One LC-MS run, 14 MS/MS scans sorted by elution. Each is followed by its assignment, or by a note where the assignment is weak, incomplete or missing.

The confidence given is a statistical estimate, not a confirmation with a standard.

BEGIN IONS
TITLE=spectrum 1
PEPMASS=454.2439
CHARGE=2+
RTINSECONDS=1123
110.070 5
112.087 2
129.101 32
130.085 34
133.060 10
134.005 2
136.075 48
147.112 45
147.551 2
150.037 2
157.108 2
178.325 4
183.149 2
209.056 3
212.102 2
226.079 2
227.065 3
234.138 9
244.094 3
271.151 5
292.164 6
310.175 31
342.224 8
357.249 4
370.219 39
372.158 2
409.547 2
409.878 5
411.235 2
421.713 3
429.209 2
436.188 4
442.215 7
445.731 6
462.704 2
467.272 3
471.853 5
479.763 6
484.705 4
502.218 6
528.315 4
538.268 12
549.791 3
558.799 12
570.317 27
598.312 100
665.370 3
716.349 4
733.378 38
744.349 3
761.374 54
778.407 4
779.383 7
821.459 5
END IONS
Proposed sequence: RNVPMYK, 0.70
Ions assigned: 112.087 = immonium R-NH3, 129.101 = y1-H2O, 130.085 = y1-NH3, 136.075 = immonium Y, 147.112 = y1, 234.138 = b4 2+, 271.151 = b2, 292.164 = y2-H2O, 310.175 = y2, 342.224 = a3, 370.219 = b3, 445.731 = p-NH3 2+, 467.272 = b4, 538.268 = y4, 570.317 = a5, 598.312 = b5, 733.378 = a6, 744.349 = b6-NH3, 761.374 = b6
Further peaks fit a co-eluting peptide: DQGTHGVHGNPLK, 3+, precursor 453.90. Ions: 244.094 = b2, 357.249 = y3, 528.315 = y5, 665.370 = y6, 821.459 = y8

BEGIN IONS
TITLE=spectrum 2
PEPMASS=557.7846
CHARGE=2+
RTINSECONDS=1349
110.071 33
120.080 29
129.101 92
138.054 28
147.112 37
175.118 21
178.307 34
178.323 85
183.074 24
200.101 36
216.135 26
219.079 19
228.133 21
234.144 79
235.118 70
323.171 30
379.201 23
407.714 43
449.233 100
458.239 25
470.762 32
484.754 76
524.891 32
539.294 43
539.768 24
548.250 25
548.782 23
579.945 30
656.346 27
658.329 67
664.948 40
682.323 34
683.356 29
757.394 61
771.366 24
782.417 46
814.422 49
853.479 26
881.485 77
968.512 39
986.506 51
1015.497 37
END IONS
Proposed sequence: no peptide assigned

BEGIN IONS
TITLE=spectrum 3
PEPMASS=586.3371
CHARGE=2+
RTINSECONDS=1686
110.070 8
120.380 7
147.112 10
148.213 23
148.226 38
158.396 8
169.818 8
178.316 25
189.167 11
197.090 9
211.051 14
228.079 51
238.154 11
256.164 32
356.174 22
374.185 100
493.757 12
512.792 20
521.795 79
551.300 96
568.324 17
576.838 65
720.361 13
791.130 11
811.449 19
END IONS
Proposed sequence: unidentified

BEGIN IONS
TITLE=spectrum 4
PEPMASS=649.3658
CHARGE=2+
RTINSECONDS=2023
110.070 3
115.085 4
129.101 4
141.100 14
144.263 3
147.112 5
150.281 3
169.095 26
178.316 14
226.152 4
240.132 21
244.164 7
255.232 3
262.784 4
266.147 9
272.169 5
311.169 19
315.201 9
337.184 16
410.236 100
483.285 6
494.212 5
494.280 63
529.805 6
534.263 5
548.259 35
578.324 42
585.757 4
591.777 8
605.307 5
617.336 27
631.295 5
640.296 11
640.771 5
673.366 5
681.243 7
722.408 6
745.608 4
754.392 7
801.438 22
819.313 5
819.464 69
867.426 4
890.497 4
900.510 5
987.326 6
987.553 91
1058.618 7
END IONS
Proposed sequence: not identified

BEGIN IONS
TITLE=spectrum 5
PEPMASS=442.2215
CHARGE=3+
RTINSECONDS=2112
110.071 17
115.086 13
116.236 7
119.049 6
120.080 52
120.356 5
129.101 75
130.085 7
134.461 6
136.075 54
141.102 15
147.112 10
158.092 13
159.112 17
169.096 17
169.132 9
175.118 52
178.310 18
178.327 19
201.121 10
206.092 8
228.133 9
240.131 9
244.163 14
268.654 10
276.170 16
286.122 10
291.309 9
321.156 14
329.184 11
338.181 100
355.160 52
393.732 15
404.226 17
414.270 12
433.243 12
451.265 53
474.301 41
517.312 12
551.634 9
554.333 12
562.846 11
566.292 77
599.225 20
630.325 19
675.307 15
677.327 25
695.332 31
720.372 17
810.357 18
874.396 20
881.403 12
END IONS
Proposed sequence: FKPAADEDIYR, 0.98
Modified residues: none
Error: -2.4 ppm
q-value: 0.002
Order taken from the database: F1-K2, P3-A4
Ions assigned: 120.080 = immonium F, 136.075 = immonium Y, 141.102 = internal PA-CO, 158.092 = y1-NH3, 169.096 = internal PA, 175.118 = y1, 240.131 = internal PAA, 276.170 = b2, 321.156 = y2-NH3, 338.181 = y2, 355.160 = internal PAAD, 451.265 = y3, 566.292 = y4, 599.225 = internal PAADED, 630.325 = b6, 677.327 = y5-H2O, 695.332 = y5, 810.357 = y6, 874.396 = b8, 881.403 = y7

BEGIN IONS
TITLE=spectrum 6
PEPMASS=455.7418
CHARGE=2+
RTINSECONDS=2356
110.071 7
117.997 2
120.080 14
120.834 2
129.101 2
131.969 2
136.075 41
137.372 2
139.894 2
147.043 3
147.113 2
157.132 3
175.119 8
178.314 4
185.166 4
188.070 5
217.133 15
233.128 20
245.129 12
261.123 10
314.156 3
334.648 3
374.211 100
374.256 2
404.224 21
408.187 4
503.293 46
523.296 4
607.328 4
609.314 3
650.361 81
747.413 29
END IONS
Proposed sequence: YPFVTQR, 0.85
Modified residues: none
Error: -2.0 ppm
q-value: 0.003
Order taken from the database: T5-Q6
Ions assigned: 120.080 = immonium F, 136.075 = immonium Y, 175.119 = y1, 217.133 = internal PF-CO, 233.128 = a2, 245.129 = internal PF, 261.123 = b2, 374.211 = y6 2+, 404.224 = y3, 408.187 = b3, 503.293 = y4, 650.361 = y5, 747.413 = y6

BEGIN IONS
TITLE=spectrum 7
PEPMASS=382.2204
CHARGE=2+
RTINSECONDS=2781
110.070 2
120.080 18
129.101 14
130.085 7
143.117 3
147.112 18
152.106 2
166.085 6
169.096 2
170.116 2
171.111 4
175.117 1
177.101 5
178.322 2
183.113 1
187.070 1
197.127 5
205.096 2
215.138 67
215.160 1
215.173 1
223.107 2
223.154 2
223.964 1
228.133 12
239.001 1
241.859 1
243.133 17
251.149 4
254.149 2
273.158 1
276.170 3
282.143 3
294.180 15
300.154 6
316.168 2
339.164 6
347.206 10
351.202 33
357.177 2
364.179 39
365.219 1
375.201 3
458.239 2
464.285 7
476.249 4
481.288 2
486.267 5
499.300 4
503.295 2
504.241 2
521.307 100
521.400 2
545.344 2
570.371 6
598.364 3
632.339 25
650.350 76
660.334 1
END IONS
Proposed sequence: LEGLGFK, 0.95
Modified residues: none
Error: -1.8 ppm
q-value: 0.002
Order taken from the database: none
Ions assigned: 120.080 = immonium F, 129.101 = y1-H2O, 130.085 = y1-NH3, 143.117 = internal GL-CO, 147.112 = y1, 171.111 = internal GL, 177.101 = internal GF-CO, 187.070 = internal EG, 205.096 = internal GF, 215.138 = a2, 228.133 = internal GLG, 243.133 = b2, 276.170 = y2-H2O, 282.143 = b3-H2O, 294.180 = y2, 300.154 = b3, 351.202 = y3, 357.177 = internal EGLG, 375.201 = internal GLGF, 464.285 = y4, 521.307 = y5, 632.339 = y6-H2O, 650.350 = y6

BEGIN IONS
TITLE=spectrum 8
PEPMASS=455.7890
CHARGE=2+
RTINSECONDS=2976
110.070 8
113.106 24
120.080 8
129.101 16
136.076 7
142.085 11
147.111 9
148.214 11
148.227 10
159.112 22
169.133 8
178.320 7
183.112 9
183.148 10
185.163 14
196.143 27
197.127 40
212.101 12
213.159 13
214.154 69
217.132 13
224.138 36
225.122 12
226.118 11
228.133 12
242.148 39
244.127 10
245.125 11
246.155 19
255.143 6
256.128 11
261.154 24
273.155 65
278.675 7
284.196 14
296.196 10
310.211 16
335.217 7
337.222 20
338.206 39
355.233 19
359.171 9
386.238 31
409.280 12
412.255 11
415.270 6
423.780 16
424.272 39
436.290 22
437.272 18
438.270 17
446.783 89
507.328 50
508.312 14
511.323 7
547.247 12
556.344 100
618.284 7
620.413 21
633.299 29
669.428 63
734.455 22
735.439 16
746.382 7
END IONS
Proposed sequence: unassigned

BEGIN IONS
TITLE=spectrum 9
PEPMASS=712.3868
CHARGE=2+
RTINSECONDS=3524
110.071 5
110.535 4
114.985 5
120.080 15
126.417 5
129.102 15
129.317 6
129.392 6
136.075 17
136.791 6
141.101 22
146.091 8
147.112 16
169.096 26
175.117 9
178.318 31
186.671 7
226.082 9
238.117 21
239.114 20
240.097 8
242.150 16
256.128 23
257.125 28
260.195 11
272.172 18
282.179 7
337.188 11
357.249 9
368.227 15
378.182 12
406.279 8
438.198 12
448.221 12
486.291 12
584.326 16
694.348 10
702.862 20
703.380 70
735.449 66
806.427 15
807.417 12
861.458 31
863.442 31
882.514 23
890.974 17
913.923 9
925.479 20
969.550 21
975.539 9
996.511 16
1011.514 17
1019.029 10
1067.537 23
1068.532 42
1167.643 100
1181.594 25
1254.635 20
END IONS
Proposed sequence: QQPTSFPPGVIPR, 0.95
Modified residues: none
Error: -2.0 ppm
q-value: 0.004
Order taken from the database: P3-T4, P7-I11
Ions assigned: 120.080 = immonium F, 175.117 = y1, 239.114 = b2-H2O, 240.097 = b2-NH3, 257.125 = b2, 272.172 = y2, 368.227 = y7 2+, 438.198 = b4-NH3, 584.326 = y11 2+, 703.380 = p-H2O 2+, 735.449 = y7, 882.514 = y8, 969.550 = y9, 1167.643 = y11

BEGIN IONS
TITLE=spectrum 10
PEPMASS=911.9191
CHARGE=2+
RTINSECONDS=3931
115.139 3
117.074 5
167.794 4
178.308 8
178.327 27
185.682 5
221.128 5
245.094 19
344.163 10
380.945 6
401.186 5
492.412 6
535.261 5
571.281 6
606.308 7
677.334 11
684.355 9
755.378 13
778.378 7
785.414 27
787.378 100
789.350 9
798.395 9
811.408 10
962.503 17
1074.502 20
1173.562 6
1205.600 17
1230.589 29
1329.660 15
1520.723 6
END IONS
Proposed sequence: SSQGEEGWSVVAASSWR, 0.90
Modified residues: none
Error: -2.5 ppm
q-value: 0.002
Order taken from the database: S1-E6, G7-W8, S9-V11, S14-R17
Ions assigned: 535.261 = y4, 677.334 = y6, 962.503 = y9, 1205.600 = y11

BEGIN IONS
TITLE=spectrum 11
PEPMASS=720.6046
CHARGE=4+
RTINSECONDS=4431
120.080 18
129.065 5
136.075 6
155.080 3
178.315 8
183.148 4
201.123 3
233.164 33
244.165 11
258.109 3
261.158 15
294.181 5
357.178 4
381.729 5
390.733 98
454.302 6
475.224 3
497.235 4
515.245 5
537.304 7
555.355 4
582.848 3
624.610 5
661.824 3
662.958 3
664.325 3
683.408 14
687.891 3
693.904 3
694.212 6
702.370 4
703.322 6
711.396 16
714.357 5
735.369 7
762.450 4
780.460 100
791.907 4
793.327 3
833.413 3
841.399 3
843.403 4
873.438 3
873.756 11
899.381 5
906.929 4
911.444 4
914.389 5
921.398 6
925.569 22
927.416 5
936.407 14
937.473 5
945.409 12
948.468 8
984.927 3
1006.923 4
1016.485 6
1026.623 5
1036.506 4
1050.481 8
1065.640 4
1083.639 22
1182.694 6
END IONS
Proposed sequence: no reliable match
Part of the spectrum fits: GAEVGTPVLLELGGK, 2+, precursor 720.41. Ions: 129.065 = b2, 258.109 = b3, 261.158 = y3, 357.178 = b4, 515.245 = b6, 925.569 = y9, 1026.623 = y10, 1083.639 = y11

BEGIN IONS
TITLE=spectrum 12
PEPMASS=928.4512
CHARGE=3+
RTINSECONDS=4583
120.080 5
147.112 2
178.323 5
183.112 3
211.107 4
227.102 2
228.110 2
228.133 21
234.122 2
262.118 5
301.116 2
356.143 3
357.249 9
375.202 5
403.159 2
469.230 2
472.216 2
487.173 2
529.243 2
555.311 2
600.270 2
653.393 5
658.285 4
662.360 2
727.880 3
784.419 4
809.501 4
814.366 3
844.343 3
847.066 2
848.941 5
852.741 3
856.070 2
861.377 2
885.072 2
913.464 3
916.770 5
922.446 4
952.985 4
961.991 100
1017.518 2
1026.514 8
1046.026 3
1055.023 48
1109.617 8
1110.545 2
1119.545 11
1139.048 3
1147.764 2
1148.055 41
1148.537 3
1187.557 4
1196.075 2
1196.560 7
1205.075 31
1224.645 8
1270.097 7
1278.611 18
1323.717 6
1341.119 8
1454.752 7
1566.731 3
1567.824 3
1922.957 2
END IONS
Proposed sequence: none found

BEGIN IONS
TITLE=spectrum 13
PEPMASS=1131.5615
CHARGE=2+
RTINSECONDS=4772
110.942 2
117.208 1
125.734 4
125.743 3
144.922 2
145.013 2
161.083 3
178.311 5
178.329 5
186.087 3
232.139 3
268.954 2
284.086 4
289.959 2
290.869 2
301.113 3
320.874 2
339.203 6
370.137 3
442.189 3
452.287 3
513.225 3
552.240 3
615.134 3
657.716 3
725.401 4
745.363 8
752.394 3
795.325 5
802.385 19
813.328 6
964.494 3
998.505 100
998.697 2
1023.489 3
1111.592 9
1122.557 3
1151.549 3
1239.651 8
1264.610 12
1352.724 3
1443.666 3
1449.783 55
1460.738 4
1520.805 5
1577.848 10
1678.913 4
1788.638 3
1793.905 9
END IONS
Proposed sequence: unidentified

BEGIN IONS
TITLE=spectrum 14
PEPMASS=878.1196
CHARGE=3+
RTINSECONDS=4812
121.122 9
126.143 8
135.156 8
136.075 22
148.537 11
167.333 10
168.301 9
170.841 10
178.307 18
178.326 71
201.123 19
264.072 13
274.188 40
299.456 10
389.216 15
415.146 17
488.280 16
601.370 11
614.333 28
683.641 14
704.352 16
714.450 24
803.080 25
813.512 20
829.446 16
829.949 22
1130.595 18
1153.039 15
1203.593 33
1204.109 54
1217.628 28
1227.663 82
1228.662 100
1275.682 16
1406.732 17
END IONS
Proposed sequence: VTYDELKPVTQMPSDDVLIVDVR, 0.90
Modified residues: none
Error: -3.6 ppm
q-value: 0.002
Order taken from the database: V1-T2, Y3-M12, S14-D16, V22-R23
Ions assigned: 136.075 = immonium Y, 201.123 = b2, 274.188 = y2, 389.216 = y3, 415.146 = internal PSDD, 488.280 = y4, 601.370 = y5, 614.333 = y11 2+, 714.450 = y6, 813.512 = y7, 1130.595 = y10, 1227.663 = y11, 1228.662 = y11 13C

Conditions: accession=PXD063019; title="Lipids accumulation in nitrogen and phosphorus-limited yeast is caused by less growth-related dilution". Organisms in this study: Yarrowia lipolytica and Rhodotorula toruloides. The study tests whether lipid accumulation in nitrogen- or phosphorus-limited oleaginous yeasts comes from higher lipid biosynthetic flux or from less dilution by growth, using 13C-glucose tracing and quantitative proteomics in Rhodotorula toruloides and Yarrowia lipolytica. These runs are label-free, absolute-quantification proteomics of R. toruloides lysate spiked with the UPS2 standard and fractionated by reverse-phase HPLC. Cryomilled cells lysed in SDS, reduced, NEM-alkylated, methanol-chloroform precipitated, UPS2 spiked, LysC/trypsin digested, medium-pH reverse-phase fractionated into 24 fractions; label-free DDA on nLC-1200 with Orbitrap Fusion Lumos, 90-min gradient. Sample conditions: strain: IFO0880; material: cells; method: label-free data-dependent acquisition, Orbitrap Fusion Lumos. Enzyme: trypsin. The experiment used HCD for fragmentation.